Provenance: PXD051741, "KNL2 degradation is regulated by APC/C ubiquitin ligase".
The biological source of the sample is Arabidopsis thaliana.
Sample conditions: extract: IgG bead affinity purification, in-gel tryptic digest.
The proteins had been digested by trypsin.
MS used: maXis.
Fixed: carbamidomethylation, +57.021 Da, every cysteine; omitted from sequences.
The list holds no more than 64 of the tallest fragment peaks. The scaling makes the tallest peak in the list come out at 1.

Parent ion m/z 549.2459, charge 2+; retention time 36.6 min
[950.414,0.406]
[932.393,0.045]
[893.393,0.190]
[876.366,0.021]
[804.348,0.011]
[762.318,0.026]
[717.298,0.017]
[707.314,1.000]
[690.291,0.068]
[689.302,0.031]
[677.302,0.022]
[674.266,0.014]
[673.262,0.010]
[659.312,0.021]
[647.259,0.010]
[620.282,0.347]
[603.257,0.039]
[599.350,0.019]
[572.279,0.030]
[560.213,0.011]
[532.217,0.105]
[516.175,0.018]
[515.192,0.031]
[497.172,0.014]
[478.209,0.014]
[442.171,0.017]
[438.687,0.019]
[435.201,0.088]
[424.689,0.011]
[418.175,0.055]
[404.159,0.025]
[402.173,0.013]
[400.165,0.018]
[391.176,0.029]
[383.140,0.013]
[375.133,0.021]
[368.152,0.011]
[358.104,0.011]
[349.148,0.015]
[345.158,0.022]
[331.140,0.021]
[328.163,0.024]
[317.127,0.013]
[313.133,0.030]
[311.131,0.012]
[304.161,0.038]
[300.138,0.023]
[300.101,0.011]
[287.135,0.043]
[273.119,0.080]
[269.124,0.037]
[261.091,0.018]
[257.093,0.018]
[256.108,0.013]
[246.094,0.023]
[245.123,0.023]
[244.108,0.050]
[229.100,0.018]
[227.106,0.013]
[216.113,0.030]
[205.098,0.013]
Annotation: 304.161 -> y2 | 435.201 -> y3 | 620.282 -> y5 | 707.314 -> y6 | 893.393 -> y7 | 950.414 -> y8 | 205.098 -> b2 | 391.176 -> b3 | 478.209 -> b4 | 287.135 -> y2-NH3 | 418.175 -> y3-NH3 | 532.217 -> y4-NH3 | 603.257 -> y5-NH3 | 689.302 -> y6-H2O | 690.291 -> y6-NH3 | 345.158 -> y6-H2O 2+ | 876.366 -> y7-NH3 | 438.687 -> y7-NH3 2+ | 216.113 -> internal GW-CO | 244.108 -> internal GW | 261.091 -> internal ME | 273.119 -> internal SAN | 317.127 -> internal ANM | 331.140 -> internal GWS | 375.133 -> internal NME | 404.159 -> internal SANM
Match: FGWSANMER, firm, 99%
Precursor mass error: +1.1 ppm
Share of listed intensity explained: 81%
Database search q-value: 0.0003
Neutral mass: 1096.477 Da
Residues whose order the peaks leave open: A5-N6, E8-R9